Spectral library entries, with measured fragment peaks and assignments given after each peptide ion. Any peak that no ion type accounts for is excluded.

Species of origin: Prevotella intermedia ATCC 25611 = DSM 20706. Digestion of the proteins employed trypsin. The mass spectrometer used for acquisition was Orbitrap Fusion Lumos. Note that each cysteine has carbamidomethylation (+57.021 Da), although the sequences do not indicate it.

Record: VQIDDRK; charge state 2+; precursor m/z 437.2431
84.080 [45.6%] = immonium K-NH3;
86.096 [57.2%] = immonium L/I;
112.086 [8.2%] = immonium R-NH3;
129.102 [100.0%] = y1-H2O;
130.086 [25.2%] = y1-NH3;
147.112 [33.0%] = y1;
201.123 [37.5%] = int(ID-CO);
211.107 [14.8%] = b2-NH3;
228.134 [27.4%] = b2;
229.118 [25.6%] = int(ID);
303.214 [18.9%] = y2;
378.704 [18.9%] = y6-H2O²⁺;
379.197 [20.2%] = y6-NH3²⁺;
418.241 [31.6%] = y3;
533.268 [26.0%] = y4;
646.352 [61.0%] = y5;
757.386 [12.0%] = y6-NH3
Probability: 0.99

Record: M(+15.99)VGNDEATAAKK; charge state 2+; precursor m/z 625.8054
129.102 [93.1%] = y1-H2O;
147.113 [15.3%] = y1;
219.116 [100.0%] = a2;
244.128 [7.2%] = int(ATA);
247.111 [29.0%] = b2;
275.208 [10.4%] = y2;
346.245 [10.9%] = y3;
518.331 [9.6%] = y5;
589.364 [10.9%] = y6;
718.408 [7.7%] = y7;
833.432 [9.8%] = y8;
947.480 [22.2%] = y9;
987.477 [7.9%] = y10-NH3;
1004.502 [94.3%] = y10
Probability: 0.99